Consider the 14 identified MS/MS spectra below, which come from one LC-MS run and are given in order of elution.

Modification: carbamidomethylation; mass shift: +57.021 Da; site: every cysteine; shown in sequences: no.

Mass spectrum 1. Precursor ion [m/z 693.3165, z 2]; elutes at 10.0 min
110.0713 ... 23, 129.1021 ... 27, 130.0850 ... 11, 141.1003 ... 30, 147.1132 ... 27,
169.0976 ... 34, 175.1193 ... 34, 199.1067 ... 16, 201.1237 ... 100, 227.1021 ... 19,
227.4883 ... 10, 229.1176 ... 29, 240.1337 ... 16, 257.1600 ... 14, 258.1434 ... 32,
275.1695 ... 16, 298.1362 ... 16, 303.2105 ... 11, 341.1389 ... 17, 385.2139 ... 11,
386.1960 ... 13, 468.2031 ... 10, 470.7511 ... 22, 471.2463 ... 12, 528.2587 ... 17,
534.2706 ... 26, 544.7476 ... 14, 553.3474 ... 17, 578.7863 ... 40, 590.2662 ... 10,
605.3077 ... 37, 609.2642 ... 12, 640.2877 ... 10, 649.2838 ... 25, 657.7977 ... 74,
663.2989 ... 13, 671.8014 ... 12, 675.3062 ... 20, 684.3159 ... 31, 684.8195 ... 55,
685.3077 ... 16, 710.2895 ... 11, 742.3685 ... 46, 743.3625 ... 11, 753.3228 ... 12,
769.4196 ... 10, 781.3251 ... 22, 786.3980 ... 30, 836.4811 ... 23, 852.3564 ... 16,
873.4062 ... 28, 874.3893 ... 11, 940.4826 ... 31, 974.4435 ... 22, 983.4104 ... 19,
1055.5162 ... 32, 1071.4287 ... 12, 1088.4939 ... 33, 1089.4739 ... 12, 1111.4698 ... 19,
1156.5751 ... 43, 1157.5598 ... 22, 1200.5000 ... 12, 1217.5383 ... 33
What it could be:
1. APENTMHAMQQK (99%)
Annotated peaks:
y11²⁺ 657.7977
y6 742.3685
y5 605.3077
b2 169.0976
y9 1088.4939
y10 1217.5383
y2-NH3 258.1434
parent-H2O²⁺ 684.3159
a2 141.1003
y7 873.4062
y1-H2O 129.1021
y1 147.1132
y4 534.2706
y11-NH3²⁺ 649.2838
immonium H 110.0713
y8 974.4435
b7 781.3251
b10 1111.4698
b9 983.4104
internal PE 227.1021
b3 298.1362
internal PE-CO 199.1067
y2 275.1695
b8 852.3564
y9²⁺ 544.7476
y2-H2O 257.1600
y3-NH3 386.1960
y10-NH3 1200.5000
y10²⁺ 609.2642
y1-NH3 130.0850
internal PENTMH 710.2895
internal HAMQ 468.2031

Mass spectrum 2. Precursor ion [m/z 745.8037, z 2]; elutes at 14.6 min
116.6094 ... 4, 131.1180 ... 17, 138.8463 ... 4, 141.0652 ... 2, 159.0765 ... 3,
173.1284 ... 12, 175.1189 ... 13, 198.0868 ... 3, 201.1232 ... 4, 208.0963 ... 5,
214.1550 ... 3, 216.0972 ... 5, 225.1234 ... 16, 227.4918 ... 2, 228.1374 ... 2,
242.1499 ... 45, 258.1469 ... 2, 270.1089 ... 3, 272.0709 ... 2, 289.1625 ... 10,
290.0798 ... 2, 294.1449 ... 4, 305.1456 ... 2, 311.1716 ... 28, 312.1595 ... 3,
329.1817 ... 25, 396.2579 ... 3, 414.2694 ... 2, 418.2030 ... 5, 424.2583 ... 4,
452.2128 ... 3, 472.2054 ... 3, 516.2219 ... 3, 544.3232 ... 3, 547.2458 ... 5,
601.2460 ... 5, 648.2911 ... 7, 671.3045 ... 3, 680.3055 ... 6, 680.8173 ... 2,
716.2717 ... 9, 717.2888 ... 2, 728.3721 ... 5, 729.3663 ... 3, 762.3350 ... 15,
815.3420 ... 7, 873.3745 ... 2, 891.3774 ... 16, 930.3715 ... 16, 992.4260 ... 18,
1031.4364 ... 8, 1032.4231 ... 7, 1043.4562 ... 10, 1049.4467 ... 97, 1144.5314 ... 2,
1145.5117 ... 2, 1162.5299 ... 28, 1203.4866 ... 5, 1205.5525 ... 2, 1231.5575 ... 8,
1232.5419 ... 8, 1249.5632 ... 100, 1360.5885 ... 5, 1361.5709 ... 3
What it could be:
1. GTECLDVDECHR (90%)
Annotated peaks:
y7 930.3715
y1 175.1189
y8 1043.4562
y5 716.2717
y6 815.3420
y9 1203.4866
y4 601.2460
b3-H2O 270.1089
b2 159.0765
y3 472.2054
b2-H2O 141.0652
y11²⁺ 717.2888

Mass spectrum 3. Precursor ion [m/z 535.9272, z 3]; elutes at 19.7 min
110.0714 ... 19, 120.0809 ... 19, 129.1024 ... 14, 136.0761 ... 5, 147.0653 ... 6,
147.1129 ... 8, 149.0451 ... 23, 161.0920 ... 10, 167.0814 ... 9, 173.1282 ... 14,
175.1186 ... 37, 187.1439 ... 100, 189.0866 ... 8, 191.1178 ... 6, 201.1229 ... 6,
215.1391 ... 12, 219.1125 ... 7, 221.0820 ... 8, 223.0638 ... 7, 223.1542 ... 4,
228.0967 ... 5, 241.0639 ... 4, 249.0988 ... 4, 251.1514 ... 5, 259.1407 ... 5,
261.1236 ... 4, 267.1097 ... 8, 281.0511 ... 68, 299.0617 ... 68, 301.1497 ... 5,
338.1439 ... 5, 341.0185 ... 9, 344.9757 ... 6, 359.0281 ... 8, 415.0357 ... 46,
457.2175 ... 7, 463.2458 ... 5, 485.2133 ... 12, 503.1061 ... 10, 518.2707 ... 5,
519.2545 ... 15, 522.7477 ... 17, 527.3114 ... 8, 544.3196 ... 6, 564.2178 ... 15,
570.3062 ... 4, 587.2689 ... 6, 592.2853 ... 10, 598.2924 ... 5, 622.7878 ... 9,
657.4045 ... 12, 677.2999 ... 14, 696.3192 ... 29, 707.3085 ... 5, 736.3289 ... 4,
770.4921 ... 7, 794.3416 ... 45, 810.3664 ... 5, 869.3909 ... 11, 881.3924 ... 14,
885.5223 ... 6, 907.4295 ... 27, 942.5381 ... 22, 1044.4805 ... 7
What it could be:
1. TIFAEHISDECKR (99%)
Annotated peaks:
a2 187.1439
y6 794.3416
y1 175.1186
y11²⁺ 696.3192
y7 907.4295
immonium F 120.0809
immonium H 110.0714
y8²⁺ 522.7477
internal FAEH 485.2133
b2 215.1391
y4 592.2853
y10²⁺ 622.7878
y8 1044.4805
y9²⁺ 587.2689
y5 707.3085
internal AEH 338.1439
y3 463.2458
Probably co-isolated: KGDIIQLQR [z=2] - b3 301.1497, y4 544.3196, y5 657.4045, y6 770.4921, y8 942.5381

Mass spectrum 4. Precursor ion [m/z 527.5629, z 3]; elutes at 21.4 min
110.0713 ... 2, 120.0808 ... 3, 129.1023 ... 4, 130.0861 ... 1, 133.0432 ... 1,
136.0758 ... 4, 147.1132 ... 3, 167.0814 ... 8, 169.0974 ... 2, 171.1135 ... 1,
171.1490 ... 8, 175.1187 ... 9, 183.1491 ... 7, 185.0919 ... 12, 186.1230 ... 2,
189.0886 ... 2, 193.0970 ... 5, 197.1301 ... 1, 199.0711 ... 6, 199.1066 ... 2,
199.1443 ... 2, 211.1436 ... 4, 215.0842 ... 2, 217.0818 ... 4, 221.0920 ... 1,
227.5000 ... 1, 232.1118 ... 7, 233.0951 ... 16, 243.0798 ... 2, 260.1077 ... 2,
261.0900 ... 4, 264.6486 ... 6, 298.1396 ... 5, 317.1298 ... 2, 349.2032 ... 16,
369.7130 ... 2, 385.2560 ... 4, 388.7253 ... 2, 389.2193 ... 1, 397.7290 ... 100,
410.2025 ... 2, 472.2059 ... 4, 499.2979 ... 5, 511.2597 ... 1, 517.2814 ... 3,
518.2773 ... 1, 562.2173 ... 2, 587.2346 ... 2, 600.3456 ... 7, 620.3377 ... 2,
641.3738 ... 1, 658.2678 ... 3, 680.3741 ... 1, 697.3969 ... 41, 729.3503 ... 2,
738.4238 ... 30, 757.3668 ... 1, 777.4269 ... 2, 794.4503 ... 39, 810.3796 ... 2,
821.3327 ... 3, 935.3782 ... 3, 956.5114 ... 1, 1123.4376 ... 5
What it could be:
1. VVCVGMNYADHCR (90%)
Annotated peaks:
y1 175.1187
a2 171.1490
y9 1123.4376
immonium Y 136.0758
y3 472.2059
y5 658.2678
y6 821.3327
y7 935.3782
y4 587.2346
immonium H 110.0713
b2 199.1443
y9²⁺ 562.2173
immonium C(cam) 133.0432
Probably co-isolated: EMPPTNPIR [z=2] - b2 261.0900, y3 385.2560, y4 499.2979, y5 600.3456, y6 697.3969, y7 794.4503

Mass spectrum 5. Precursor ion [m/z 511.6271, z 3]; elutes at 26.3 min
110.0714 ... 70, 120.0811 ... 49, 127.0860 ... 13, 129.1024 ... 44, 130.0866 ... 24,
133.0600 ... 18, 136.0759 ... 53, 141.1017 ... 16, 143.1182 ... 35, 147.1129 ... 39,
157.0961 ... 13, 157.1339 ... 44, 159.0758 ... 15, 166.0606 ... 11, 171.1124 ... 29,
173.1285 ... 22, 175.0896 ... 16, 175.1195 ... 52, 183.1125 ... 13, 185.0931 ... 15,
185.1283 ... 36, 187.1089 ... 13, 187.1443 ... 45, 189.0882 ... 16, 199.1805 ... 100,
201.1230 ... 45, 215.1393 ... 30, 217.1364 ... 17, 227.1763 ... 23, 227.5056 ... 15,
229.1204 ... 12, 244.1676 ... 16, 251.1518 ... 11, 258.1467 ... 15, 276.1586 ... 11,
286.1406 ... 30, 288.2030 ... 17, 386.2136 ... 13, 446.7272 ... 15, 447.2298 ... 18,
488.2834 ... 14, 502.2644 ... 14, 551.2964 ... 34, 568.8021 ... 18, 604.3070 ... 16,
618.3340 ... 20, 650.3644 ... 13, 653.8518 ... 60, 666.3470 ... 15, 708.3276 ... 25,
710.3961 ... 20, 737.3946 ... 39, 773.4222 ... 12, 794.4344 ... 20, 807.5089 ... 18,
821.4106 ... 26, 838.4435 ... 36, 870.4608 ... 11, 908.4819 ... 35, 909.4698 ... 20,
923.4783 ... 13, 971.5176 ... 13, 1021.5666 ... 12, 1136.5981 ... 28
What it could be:
1. IIAVDINKDKFEK (99%)
Annotated peaks:
a2 199.1805
y11²⁺ 653.8518
immonium F 120.0811
y1-H2O 129.1024
y1 147.1129
y7 908.4819
internal AVD 286.1406
y9 1136.5981
y1-NH3 130.0866
b2 227.1763
y6 794.4344
y10²⁺ 618.3340
y12²⁺ 710.3961
y9²⁺ 568.8021
y2-H2O 258.1467
y5 666.3470
y8 1021.5666
y2 276.1586

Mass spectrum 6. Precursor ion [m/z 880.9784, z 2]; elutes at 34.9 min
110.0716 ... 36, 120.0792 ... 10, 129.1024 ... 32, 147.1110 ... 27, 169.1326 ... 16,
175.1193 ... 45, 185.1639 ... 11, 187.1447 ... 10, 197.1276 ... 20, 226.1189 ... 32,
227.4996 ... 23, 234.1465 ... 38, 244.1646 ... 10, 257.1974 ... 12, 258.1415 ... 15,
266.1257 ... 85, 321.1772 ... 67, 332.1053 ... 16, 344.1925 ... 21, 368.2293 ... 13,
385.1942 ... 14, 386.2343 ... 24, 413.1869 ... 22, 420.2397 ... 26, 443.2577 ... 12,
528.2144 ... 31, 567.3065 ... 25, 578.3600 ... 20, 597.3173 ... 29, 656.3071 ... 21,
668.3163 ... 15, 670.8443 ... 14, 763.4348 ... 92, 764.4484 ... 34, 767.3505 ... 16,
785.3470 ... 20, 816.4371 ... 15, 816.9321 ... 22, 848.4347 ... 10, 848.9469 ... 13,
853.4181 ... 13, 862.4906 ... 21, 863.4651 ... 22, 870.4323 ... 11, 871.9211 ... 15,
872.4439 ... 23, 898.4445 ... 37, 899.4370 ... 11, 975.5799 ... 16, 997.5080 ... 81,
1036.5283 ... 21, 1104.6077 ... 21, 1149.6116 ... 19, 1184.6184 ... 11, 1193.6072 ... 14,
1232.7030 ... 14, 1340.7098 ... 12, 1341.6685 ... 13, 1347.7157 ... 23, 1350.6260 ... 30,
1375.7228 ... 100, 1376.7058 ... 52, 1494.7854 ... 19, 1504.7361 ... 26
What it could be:
1. KKEPELFQTVSEGLR (90%)
Annotated peaks:
y12 1375.7228
y1 175.1193
y13 1504.7361
b3 386.2343
y8-NH3 872.4439
y14²⁺ 816.9321
y9 1036.5283
y10 1149.6116
b3-H2O 368.2293
b2 257.1974
immonium F 120.0792
Probably co-isolated: AGHFDKEIVPVFVSSK [z=2] - y1 147.1110, y3 321.1772, b4 413.1869, y4 420.2397, b5 528.2144, y5 567.3065, b6 656.3071, y7 763.4348, b7 785.3470, y9 975.5799, b9 997.5080

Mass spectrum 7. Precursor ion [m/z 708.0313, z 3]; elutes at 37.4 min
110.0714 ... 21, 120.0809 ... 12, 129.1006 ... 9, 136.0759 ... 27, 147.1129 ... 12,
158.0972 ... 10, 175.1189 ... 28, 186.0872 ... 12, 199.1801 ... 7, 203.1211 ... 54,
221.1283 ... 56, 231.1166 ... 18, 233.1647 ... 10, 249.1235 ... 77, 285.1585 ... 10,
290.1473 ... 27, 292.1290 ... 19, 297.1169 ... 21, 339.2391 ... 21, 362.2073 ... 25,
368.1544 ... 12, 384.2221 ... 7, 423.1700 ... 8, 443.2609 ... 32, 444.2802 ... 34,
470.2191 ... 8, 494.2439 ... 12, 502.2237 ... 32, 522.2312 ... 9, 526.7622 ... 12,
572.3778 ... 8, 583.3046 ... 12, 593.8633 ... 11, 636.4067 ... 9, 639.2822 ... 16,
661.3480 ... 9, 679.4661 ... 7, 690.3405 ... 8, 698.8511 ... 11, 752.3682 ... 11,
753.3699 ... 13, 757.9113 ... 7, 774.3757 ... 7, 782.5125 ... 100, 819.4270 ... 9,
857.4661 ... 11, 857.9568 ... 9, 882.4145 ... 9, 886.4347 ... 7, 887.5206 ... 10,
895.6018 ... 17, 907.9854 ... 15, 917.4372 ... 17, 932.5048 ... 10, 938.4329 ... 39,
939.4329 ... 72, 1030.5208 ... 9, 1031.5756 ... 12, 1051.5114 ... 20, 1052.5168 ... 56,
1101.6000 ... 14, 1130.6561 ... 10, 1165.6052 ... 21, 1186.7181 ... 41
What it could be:
1. GSYTAQFEHTILLRPTCK (90%)
Annotated peaks:
b9-H2O²⁺ 502.2237
immonium Y 136.0759
immonium H 110.0714
y15²⁺ 907.9854
y1 147.1129
immonium F 120.0809
y14²⁺ 857.4661
y7 887.5206
b15²⁺ 857.9568
y5 661.3480
y12²⁺ 757.9113
Probably co-isolated: MVSGFIPLKPTVK [z=2] - b2 231.1166, y4 444.2802, y5 572.3778, y7 782.5125, y8 895.6018, y11 1186.7181

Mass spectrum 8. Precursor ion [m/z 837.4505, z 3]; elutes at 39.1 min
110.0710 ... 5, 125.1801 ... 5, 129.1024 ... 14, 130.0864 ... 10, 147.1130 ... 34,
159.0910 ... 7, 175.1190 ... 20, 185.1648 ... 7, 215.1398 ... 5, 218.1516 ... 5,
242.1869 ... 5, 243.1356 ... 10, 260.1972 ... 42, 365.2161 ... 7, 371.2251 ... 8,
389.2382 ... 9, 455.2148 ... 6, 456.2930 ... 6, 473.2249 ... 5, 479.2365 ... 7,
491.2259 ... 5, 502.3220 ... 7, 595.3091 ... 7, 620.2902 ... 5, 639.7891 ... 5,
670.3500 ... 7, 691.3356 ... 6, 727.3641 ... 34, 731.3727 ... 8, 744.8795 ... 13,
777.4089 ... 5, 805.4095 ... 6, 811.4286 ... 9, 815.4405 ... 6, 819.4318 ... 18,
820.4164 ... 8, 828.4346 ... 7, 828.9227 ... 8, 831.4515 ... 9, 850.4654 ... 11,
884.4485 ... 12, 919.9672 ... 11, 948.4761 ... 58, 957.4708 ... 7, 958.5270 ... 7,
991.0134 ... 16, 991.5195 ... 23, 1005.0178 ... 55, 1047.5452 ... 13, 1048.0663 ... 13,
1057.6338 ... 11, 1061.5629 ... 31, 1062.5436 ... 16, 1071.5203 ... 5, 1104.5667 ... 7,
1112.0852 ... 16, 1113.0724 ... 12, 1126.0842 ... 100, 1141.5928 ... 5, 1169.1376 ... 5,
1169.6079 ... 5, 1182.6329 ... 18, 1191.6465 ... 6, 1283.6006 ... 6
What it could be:
1. IVSRPEELREEDVGTGAGLLEIK (99%)
Annotated peaks:
b21²⁺ 1126.0842
b18²⁺ 948.4761
b19²⁺ 1005.0178
y2 260.1972
b12²⁺ 727.3641
y1 147.1130
b20²⁺ 1061.5629
b22²⁺ 1182.6329
y1-H2O 129.1024
b16²⁺ 884.4485
y11 1057.6338
y16²⁺ 850.4654
b17²⁺ 919.9672
y1-NH3 130.0864
internal EL 243.1356
b7 811.4286
y3 389.2382
parent-H2O³⁺ 831.4515
y3-H2O 371.2251
a2 185.1648
y4 502.3220
b4 456.2930
b14²⁺ 805.4095
b10-H2O 1191.6465
internal EL-CO 215.1398
y2-H2O 242.1869

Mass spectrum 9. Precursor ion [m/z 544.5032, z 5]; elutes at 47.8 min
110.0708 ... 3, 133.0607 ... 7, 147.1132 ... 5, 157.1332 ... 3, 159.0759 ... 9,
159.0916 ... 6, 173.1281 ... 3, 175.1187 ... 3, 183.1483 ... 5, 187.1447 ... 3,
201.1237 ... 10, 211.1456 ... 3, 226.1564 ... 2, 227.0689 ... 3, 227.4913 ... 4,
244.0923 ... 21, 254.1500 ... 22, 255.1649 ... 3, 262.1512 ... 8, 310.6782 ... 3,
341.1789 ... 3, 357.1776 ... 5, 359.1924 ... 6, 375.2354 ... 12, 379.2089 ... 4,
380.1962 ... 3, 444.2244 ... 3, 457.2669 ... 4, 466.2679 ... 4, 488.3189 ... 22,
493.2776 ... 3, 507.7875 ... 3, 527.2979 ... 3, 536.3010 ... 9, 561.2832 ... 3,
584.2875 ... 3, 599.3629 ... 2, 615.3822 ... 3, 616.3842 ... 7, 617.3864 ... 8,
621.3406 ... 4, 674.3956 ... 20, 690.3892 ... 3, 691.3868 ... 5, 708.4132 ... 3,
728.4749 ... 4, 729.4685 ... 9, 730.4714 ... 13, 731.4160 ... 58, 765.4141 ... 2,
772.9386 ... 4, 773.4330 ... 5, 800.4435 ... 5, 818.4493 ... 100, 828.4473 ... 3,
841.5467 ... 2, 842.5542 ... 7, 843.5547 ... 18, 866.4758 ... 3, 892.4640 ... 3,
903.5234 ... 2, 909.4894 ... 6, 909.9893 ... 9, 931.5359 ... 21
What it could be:
1. LQHLQAPLSWELVRPHIYGYAVK (90%)
Annotated peaks:
y15²⁺ M+1 909.9893
immonium W 159.0916
y15²⁺ 909.4894
y1 147.1132
b6 691.3868
y13²⁺ 772.9386
b3 379.2089
y12²⁺ 708.4132
immonium H 110.0708
b5²⁺ 310.6782
Probably co-isolated: GTLSGWILSR [z=2] - b2 159.0759, y1 175.1187, y2 262.1512, b4 359.1924, y3 375.2354, y4 488.3189, y5 674.3956, y6 731.4160, y7 818.4493, y8 931.5359

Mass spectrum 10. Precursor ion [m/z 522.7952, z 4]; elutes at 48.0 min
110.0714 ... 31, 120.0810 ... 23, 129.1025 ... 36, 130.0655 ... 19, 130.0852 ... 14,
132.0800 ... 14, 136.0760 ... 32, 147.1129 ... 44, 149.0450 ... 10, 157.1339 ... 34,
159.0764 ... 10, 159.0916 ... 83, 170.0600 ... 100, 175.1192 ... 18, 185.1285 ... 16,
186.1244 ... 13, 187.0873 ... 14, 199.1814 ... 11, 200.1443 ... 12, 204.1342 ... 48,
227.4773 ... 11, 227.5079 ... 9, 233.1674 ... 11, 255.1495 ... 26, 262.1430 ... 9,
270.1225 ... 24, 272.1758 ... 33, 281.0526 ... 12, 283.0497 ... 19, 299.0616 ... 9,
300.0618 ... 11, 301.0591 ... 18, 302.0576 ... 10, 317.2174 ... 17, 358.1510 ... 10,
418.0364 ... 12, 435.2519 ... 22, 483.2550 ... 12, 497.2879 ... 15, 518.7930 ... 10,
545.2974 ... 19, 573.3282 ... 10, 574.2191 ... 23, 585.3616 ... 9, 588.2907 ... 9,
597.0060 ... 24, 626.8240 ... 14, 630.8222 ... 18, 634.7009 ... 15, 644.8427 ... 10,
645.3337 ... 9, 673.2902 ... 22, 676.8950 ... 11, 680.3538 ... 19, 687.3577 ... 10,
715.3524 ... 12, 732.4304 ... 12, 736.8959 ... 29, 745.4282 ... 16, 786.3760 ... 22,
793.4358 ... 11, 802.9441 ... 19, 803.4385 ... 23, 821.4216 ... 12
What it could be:
1. WLAIDHENVRPDIVLLGK (99%)
Annotated peaks:
immonium W 159.0916
y2 204.1342
y1 147.1129
y1-H2O 129.1025
a2 272.1758
immonium H 110.0714
y16³⁺ 597.0060
y14²⁺ M+1 803.4385
y14²⁺ 802.9441
y3 317.2174
y13²⁺ 745.4282
y17³⁺ 634.7009
y13³⁺ 497.2879
y1-NH3 130.0852
y2-H2O 186.1244
b14-NH3²⁺ 821.4216
b12-NH3²⁺ 715.3524
y12²⁺ 676.8950
y15³⁺ 573.3282

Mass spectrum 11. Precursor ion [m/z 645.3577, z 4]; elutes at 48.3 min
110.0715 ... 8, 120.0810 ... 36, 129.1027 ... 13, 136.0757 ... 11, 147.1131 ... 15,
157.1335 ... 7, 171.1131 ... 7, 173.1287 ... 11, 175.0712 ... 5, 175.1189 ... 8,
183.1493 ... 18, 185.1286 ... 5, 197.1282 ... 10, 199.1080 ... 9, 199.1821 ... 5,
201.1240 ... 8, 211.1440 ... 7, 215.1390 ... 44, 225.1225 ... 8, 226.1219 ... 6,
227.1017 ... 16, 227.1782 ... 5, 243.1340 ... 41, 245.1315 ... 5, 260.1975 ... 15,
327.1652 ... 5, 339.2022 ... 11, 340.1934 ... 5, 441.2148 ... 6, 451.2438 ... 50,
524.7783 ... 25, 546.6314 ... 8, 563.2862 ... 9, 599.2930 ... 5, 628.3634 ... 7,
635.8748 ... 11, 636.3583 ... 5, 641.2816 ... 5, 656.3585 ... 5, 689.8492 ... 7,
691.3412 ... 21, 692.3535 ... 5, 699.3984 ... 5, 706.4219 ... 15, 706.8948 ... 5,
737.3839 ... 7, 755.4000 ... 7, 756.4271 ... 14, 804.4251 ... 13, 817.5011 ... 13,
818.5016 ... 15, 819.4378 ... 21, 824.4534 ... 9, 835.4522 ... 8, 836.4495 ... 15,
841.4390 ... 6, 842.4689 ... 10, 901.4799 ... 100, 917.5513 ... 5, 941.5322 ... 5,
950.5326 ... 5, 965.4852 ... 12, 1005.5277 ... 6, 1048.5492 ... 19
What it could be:
1. LKGEIDVSVPELEGDLKGPQVDIK (90%)
Annotated peaks:
y15²⁺ 819.4378
y1 147.1131
y2 260.1975
y7 756.4271
y1-H2O 129.1027
b8 842.4689
b8-H2O 824.4534
y15³⁺ 546.6314
a6 628.3634
b9 941.5322
y6 699.3984
b6 656.3585

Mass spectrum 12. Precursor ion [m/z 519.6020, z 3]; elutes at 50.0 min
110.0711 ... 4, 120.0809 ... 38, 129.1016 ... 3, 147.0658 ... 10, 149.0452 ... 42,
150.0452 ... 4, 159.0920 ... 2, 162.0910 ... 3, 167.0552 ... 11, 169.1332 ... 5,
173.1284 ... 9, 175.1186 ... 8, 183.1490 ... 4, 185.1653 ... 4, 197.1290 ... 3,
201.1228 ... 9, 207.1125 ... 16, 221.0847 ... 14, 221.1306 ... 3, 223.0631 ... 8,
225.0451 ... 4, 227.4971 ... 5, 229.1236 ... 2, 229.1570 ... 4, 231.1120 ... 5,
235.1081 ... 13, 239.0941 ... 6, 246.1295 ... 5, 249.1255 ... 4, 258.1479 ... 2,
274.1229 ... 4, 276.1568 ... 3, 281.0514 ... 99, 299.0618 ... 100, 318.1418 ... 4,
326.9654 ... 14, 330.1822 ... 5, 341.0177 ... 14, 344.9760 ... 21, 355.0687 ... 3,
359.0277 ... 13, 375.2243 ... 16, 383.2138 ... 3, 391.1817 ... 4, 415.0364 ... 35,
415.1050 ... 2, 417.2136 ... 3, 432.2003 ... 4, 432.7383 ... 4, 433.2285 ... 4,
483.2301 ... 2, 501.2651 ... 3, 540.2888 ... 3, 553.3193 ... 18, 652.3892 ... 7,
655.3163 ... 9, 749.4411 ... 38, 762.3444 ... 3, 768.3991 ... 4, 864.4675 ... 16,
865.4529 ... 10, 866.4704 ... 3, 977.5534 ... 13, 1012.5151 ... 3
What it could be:
1. TGLCLFPLDEVHR (90%)
Annotated peaks:
immonium F 120.0809
y7 865.4529
y5 655.3163
y1 175.1186
y6 768.3991
y7²⁺ 433.2285
immonium H 110.0711
y4 540.2888
y8 1012.5151

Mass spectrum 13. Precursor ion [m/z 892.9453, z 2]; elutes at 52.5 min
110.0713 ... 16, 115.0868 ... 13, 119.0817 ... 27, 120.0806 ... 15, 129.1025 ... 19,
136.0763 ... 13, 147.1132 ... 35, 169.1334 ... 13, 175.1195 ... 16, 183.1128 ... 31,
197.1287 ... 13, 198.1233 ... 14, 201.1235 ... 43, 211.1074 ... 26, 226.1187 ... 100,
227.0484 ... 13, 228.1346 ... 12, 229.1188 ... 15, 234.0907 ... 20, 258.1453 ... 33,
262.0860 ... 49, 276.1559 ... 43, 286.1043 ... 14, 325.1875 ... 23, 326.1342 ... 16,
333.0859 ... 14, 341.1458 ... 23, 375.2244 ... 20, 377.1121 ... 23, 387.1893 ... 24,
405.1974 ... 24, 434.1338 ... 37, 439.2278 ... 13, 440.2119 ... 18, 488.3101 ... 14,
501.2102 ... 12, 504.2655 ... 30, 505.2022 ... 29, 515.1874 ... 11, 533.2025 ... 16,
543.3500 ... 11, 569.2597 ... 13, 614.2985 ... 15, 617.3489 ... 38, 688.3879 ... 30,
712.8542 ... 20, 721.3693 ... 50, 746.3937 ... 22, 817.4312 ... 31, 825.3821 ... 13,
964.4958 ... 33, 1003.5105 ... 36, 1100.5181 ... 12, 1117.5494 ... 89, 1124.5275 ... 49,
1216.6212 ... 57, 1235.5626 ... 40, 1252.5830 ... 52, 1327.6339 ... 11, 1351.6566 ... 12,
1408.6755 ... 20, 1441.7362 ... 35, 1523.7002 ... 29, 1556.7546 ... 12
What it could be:
1. EVDPQVNWEALVEEK (99%)
Annotated peaks:
internal PQ 226.1187
y9 1117.5494
y10 1216.6212
y12²⁺ 721.3693
y2 276.1559
a2 201.1235
y5 617.3489
y8 1003.5105
y12 1441.7362
y1 147.1132
y2-H2O 258.1453
y7 817.4312
y6 688.3879
y4 504.2655
b2-H2O 211.1074
y3 405.1974
y3-H2O 387.1893
internal DPQ 341.1458
internal PQV 325.1875
y12-NH3²⁺ 712.8542
y1-H2O 129.1025
internal VDPQ 440.2119
b3-H2O 326.1342
b2 229.1188
internal PQ-CO 198.1233
b5 569.2597
internal PQVN 439.2278
y13 1556.7546
internal QV 228.1346
y9-NH3 1100.5181
internal NWEA 501.2102
Probably co-isolated: TCDGVQCAFEELVEK [z=2] - b2 262.0860, y3 375.2244, b3 377.1121, b4 434.1338, y4 488.3101, b5 533.2025, y6 746.3937, y8 964.4958, y9 1124.5275, y10 1252.5830, y11 1351.6566, y12 1408.6755, y13 1523.7002

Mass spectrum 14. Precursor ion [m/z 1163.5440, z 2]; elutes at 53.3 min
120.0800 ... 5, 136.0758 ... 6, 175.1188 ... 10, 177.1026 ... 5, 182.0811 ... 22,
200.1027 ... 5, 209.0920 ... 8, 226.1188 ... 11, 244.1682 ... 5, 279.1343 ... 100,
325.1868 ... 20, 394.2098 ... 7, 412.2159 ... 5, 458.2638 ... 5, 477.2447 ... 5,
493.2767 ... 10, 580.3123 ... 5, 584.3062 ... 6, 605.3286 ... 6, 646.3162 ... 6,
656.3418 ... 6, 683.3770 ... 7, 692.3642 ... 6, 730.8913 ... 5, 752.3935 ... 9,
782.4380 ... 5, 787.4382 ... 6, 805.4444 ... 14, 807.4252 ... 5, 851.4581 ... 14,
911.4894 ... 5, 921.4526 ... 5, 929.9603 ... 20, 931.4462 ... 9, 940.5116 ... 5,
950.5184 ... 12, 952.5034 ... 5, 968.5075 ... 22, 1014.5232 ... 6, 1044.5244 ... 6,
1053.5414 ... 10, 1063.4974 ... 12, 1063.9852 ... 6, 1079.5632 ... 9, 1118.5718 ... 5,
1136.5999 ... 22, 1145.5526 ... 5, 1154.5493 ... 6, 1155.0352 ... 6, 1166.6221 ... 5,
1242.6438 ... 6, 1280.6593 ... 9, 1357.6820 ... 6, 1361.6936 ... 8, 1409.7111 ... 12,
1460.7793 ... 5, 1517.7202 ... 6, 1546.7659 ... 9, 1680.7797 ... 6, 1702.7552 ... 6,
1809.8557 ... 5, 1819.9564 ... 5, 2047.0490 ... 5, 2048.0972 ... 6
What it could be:
1. STQSLEYCAELLGLDQDDLR (90%)
Annotated peaks:
y1 175.1188
y8 931.4462
immonium Y 136.0758
parent-H2O²⁺ 1154.5493
y12 1357.6820
b6 646.3162
parent-NH3²⁺ 1155.0352
y13 1517.7202
b15 1680.7797
y9 1044.5244
y15 1809.8557

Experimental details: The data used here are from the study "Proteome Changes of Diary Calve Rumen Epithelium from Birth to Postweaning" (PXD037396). Material from Bos taurus was analysed. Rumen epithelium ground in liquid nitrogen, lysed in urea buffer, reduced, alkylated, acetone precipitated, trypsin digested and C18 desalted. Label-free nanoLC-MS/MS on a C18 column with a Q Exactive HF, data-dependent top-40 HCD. The sample: strain: Holstein; material: rumen epithelium. Protease: trypsin. The instrument in this experiment was Q Exactive HF; ions were fragmented by HCD.